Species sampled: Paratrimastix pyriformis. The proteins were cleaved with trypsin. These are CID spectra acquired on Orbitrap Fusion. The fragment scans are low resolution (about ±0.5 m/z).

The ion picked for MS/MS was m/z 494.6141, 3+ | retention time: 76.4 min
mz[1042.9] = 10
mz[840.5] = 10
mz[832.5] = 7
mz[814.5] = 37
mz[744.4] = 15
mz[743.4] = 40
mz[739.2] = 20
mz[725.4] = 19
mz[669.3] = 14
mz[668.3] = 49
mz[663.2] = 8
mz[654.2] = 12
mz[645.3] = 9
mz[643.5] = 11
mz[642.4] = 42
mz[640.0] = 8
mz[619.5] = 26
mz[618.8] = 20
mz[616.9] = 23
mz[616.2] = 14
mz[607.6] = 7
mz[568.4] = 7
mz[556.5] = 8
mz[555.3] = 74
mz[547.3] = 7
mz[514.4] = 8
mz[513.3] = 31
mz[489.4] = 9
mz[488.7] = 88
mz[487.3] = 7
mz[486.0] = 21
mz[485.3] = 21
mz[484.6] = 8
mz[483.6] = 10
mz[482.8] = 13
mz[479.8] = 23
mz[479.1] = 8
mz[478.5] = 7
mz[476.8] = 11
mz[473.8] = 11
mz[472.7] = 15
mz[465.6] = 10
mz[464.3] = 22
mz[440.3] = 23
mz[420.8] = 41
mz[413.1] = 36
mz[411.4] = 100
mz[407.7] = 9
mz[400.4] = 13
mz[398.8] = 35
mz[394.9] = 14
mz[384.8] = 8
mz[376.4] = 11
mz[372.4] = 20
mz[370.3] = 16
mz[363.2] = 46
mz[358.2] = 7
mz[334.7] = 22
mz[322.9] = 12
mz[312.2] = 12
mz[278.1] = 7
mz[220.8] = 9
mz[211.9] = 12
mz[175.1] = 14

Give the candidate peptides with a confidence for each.
(tmt)-VALETALDQHR, probability 0.99

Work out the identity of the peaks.
m/z 175.1: y1
m/z 312.2: y2
m/z 440.3: y3
m/z 220.8: y3++
m/z 555.3: y4
m/z 278.1: y4++
m/z 668.3: y5
m/z 334.7: y5++
m/z 739.2: y6
m/z 370.3: y6++
m/z 840.5: y7
m/z 420.8: y7++
m/z 400.4: b2
m/z 513.3: b3
m/z 642.4: b4
m/z 743.4: b5
m/z 372.4: b5++
m/z 814.5: b6
m/z 407.7: b6++
m/z 464.3: b7++
m/z 654.2: b10++
m/z 568.4: y10-H2O++
m/z 725.4: b5-H2O
m/z 363.2: b5-H2O++
m/z 398.8: b6-H2O++
m/z 645.3: b10-H2O++
m/z 485.3: y8++ or a3
m/z 488.7: p-H2O+++
m/z 514.4: b3 13C
m/z 643.5: b4 13C
m/z 669.3: y5 13C
m/z 744.4: b5 13C

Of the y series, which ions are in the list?
y1, y2, y3, y4, y5, y6 and y7.